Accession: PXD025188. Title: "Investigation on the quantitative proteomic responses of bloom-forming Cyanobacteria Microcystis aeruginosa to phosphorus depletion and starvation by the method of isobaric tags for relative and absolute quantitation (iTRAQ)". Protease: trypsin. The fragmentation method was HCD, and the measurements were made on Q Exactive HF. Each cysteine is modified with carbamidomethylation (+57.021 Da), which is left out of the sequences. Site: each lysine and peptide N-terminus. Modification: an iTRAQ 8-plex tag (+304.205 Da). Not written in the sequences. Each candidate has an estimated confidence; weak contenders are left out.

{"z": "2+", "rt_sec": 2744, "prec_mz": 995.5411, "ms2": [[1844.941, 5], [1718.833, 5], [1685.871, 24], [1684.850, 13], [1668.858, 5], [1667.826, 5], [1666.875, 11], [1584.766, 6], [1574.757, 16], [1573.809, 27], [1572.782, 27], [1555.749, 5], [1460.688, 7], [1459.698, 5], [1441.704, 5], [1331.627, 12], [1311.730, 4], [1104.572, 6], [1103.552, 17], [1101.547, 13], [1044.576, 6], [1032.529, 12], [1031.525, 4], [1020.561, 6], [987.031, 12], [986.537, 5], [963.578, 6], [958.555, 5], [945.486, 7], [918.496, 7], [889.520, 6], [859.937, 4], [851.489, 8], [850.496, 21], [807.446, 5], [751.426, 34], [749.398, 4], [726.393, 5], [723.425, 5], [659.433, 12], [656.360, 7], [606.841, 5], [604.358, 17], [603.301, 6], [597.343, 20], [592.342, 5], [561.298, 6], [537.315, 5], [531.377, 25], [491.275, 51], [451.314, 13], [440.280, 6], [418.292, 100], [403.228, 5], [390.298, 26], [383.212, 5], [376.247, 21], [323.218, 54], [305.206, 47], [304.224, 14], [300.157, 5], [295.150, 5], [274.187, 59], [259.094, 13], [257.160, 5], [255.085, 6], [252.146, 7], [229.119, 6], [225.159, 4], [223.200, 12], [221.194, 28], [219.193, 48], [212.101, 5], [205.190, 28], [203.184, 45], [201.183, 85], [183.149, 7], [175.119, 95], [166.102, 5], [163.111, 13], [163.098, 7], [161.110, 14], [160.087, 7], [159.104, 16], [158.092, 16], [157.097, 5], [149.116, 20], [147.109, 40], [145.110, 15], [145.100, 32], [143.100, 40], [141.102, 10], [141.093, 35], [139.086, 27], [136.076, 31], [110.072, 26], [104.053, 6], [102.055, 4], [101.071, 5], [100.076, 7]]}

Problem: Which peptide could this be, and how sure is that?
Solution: ILQTEMMIETLAHR
Certainty: 99%

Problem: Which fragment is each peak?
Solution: 175.119 -> y1 +R, 383.212 -> y3 +AH, 597.343 -> y5 +TL, 726.393 -> y6 +E, 1101.547 -> y9 +MMI, 1331.627 -> y11 +TE, 1459.698 -> y12 +Q, 1572.782 -> y13 +L, 418.292 -> b1 +I, 531.377 -> b2 +L, 659.433 -> b3 +Q, 889.520 -> b5 +TE, 1020.561 -> b6 +M, 158.092 -> y1-NH3, 295.150 -> y2-NH3, 1441.704 -> y12-H2O, 1555.749 -> y13-NH3, 390.298 -> a1, 986.537 -> precursor-H2O++, 987.031 -> precursor-NH3++, 101.071 -> imm(Q), 102.055 -> imm(E), 104.053 -> imm(M), 110.072 -> imm(H)

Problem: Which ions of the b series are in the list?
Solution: b1, b2, b3, b5 and b6.

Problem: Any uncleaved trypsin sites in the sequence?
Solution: There are none.

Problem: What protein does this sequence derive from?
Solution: Global nitrogen regulator (ntcA, B0JRG0), residues 132 to 145.

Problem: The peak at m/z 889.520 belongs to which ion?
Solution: You are looking at b5 at m/z 889.520, which corresponds to the first 5 residues (ILQTE), charge 1+.